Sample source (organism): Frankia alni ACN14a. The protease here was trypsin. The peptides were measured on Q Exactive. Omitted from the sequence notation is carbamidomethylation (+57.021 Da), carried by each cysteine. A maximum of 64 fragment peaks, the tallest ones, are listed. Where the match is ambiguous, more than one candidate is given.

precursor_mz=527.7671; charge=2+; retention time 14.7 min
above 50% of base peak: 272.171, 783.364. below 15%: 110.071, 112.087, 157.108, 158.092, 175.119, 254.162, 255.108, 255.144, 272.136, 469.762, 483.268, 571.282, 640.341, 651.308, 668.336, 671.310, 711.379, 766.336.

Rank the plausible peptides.
RDPIADDPR, probability 99%

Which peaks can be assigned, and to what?
112.09 imm. R-NH3, 157.11 y1-H2O, 158.09 y1-NH3, 175.12 y1, 254.16 y2-H2O, 255.11 b2-NH3, 255.14 y2-NH3, 272.14 b2, 272.17 y2, 640.34 a6, 651.31 b6-NH3, 668.34 b6, 766.34 b7-NH3, 783.36 b7

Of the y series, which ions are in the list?
y1 and y2.